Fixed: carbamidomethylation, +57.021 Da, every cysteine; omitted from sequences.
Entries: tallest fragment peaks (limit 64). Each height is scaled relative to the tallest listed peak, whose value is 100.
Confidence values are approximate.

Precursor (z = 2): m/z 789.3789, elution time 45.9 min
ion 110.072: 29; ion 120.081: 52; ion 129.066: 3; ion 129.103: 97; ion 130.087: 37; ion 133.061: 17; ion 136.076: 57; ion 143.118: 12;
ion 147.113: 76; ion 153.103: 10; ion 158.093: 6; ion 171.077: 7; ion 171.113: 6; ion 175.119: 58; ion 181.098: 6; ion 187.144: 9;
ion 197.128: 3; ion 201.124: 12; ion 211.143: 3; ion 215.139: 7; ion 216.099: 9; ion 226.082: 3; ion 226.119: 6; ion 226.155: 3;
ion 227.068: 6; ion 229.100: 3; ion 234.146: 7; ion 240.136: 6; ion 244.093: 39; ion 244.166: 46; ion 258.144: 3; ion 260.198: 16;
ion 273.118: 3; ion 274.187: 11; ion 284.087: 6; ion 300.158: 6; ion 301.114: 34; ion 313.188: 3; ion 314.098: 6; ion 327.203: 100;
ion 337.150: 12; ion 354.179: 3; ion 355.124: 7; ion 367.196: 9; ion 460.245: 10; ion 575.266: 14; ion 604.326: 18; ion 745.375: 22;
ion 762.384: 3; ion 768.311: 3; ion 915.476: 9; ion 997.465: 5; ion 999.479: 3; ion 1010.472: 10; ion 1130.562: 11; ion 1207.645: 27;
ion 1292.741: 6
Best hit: DQGFTNGIAVDSEPK (0.99)
Chemical formula: C67H104N18O26 | Precursor error: +4.0 ppm | Intensity explained: 48% | Backbone bonds with an ion: 9 of 14 | Measured neutral mass: 1576.743 Da | Order not shown by the fragments: D1-Q2, T5-N6, G7-I8, A9-V10, S12-E13
Peak assignments: 120.08 [imm. F]; 129.10 [y1-18]; 130.09 [y1-17]; 147.11 [y1]; 216.10 [a2]; 226.08 [b2-18]; 226.16 [y2-18]; 227.07 [b2-17]; 244.09 [b2]; 244.17 [y2]; 273.12 [a3]; 284.09 [b3-17]; 301.11 [b3]; 460.25 [y4]; 575.27 [y5]; 745.38 [y7]; 915.48 [y9]; 1130.56 [y11]

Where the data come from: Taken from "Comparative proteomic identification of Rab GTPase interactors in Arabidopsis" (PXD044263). The sample is from Arabidopsis thaliana. Sample details: strain: Col-0; material: roots; treatment: naphthyl acetic acid; dose: 5 µM; time: 3 days after treatment (17 days growth); medium: 0.3x Murashige and Skoog, 1% sucrose, liquid; extract: anti-GFP co-immunoprecipitation of crosslinked microsomes. The peptides come from proteins digested with trypsin. Data acquired on Q Exactive.